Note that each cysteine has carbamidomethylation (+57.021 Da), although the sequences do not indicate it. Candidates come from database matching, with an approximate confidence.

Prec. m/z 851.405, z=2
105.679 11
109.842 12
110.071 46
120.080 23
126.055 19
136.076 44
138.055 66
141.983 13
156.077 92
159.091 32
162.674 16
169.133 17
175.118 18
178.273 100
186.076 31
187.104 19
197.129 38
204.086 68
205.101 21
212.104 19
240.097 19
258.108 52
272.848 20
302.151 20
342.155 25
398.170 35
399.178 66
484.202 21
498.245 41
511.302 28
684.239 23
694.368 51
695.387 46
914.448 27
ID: EGAMSAQLGYPVVGWH
Confidence in the match: high
PTMs: none
Molecular formula: C77H112N20O22S
Monoisotopic mass: 1700.7981 Da
Intensity explained: 47%
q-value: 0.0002
Precursor neutral mass: 1700.795 Da
Order taken from the database: E1-A3, M4-L8, G9-Y10, P11-V12
Fragment annotation:
105.679 11 n/a
109.842 12 n/a
110.071 46 imm(H)
120.080 23 n/a
126.055 19 n/a
136.076 44 imm(Y)
138.055 66 n/a
141.983 13 n/a
156.077 92 y1
159.091 32 imm(W)
162.674 16 n/a
169.133 17 internal PV-CO
175.118 18 n/a
178.273 100 n/a
186.076 31 n/a
187.104 19 n/a
197.129 38 internal PV
204.086 68 n/a
205.101 21 n/a
212.104 19 n/a
240.097 19 b3-H2O
258.108 52 b3
272.848 20 n/a
302.151 20 n/a
342.155 25 y2
398.170 35 n/a
399.178 66 y3
484.202 21 n/a
498.245 41 y4
511.302 28 n/a
684.239 23 n/a
694.368 51 y6
695.387 46 n/a
914.448 27 y8

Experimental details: The sample under study is from Homo sapiens. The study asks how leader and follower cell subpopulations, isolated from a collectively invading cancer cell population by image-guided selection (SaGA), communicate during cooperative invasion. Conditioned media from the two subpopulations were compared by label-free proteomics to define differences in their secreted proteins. Recorded for this sample: material: conditioned medium; strain: follower subpopulation. Enzyme used for proteolysis: trypsin. Peptides were fragmented with HCD and the spectra were recorded on Thermo Orbitrap Fusion Lumos Tribrid.